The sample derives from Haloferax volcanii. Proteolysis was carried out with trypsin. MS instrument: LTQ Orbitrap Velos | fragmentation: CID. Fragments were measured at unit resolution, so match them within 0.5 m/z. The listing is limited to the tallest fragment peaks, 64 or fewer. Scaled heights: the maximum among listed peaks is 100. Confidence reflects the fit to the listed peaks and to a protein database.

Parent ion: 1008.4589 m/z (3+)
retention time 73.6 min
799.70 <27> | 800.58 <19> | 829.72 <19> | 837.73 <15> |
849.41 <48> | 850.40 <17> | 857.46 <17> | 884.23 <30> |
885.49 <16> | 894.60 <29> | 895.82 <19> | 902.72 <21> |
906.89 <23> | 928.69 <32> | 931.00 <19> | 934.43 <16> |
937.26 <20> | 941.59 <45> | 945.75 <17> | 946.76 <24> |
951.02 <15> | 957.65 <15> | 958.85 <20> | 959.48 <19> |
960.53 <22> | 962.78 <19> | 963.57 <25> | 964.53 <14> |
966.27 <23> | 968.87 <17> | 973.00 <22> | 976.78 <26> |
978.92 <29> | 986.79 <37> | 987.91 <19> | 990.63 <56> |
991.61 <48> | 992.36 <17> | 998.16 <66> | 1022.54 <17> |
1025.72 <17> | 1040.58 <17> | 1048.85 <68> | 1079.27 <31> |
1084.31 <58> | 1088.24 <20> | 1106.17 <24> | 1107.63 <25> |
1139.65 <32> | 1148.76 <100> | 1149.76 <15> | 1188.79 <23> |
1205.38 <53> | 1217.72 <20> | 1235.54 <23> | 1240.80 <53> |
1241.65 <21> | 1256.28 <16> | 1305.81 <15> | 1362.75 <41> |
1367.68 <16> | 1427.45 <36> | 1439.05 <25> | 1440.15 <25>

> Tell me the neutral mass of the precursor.
The m/z less the proton mass (1.00728), all multiplied by 3, is 3022.355 Da.

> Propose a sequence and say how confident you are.
GLEDEALEATLDDREMEGSIDDEETIK (prob. 99%)

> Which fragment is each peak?
mz,ion
829.72,b15++
849.41,y7
850.40,y7 isotope
857.46,b8
884.23,y15++
941.59,y16++
959.48,b17++
998.16,y17++
1048.85,y18++
1084.31,y19++
1088.24,b20++
1148.76,y20++
1205.38,y21++
1235.54,y11
1240.80,y22++
1362.75,y24++
1427.45,y25++
1439.05,b26++

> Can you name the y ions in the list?
y7, y11, y15, y16, y17, y18, y19, y20, y21, y22, y24 and y25.

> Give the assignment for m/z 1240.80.
Identity of m/z 1240.80: y22++ - the last 22 residues (ALEATLDDREMEGSIDDEETIK), charge 2+.